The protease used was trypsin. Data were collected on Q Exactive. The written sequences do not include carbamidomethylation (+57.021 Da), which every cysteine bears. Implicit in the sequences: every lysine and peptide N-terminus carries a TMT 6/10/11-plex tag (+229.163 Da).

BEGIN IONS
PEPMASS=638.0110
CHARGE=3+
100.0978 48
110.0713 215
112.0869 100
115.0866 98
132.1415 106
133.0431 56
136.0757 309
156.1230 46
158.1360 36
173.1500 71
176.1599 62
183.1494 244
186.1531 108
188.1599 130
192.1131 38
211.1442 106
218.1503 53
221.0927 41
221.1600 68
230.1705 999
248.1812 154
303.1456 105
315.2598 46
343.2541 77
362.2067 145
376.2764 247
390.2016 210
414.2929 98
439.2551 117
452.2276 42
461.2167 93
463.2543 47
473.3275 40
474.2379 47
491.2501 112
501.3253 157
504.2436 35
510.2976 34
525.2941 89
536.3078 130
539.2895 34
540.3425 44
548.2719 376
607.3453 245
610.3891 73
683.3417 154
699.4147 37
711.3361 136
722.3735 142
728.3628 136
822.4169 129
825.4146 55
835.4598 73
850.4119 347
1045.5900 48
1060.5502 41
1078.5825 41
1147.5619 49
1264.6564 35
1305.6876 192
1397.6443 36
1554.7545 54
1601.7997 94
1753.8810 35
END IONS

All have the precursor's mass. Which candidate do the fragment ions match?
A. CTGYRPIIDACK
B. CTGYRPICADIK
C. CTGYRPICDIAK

Answer: A

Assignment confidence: 99%
Interpreted peaks:
112.0869 → imm R-NH3
133.0431 → imm C(cam)
136.0757 → imm Y
230.1705 → cleaved tag
362.2067 → a1
376.2764 → y1
390.2016 → b1
439.2551 → int. PIID
463.2543 → a2
474.2379 → b6-NH3^2
491.2501 → b2
510.2976 → int. PIIDA
536.3078 → y2
539.2895 → b7^2
548.2719 → b3
607.3453 → y3
683.3417 → a4
711.3361 → b4
722.3735 → y4
835.4598 → y5
850.4119 → b5-NH3
1045.5900 → y7
1060.5502 → b7-NH3
1305.6876 → b9